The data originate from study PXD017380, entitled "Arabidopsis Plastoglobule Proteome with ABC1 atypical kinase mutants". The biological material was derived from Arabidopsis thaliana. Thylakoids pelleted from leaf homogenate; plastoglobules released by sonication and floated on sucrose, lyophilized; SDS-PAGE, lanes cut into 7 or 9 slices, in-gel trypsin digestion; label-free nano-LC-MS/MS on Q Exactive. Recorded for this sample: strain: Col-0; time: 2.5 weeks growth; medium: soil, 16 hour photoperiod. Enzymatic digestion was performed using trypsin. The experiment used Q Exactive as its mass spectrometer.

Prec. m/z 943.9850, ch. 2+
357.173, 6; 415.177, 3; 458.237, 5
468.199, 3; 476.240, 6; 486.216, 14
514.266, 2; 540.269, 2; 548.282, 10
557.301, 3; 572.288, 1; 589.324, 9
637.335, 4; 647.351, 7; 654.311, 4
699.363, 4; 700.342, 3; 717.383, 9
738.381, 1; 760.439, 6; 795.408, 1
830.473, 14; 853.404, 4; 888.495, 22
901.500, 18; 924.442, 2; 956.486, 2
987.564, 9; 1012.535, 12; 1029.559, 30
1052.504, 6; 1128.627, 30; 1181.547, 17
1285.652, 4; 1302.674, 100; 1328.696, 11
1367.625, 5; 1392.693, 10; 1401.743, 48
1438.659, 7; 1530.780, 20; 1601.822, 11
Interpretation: ADVAEVC[+71.0371]VQALQLEEAK
Confidence: probable
Modifications: propionamide on C7; Theoretical neutral mass: 1885.9455 Da; Intensity explained: 70%
Fragment ions:
357.173, 6 "b4"; 415.177, 3 "?"; 458.237, 5 "?"
468.199, 3 "?"; 476.240, 6 "y4"; 486.216, 14 "b5"
514.266, 2 "?"; 540.269, 2 "?"; 548.282, 10 "?"
557.301, 3 "?"; 572.288, 1 "y5-NH3"; 589.324, 9 "y5"
637.335, 4 "?"; 647.351, 7 "?"; 654.311, 4 "?"
699.363, 4 "y6-H2O"; 700.342, 3 "y6-NH3"; 717.383, 9 "y6"
738.381, 1 "?"; 760.439, 6 "?"; 795.408, 1 "?"
830.473, 14 "y7"; 853.404, 4 "?"; 888.495, 22 "?"
901.500, 18 "y8"; 924.442, 2 "?"; 956.486, 2 "?"
987.564, 9 "?"; 1012.535, 12 "y9-NH3"; 1029.559, 30 "y9"
1052.504, 6 "?"; 1128.627, 30 "y10"; 1181.547, 17 "?"
1285.652, 4 "y11-NH3"; 1302.674, 100 "y11"; 1328.696, 11 "?"
1367.625, 5 "?"; 1392.693, 10 "?"; 1401.743, 48 "y12"
1438.659, 7 "?"; 1530.780, 20 "y13"; 1601.822, 11 "y14"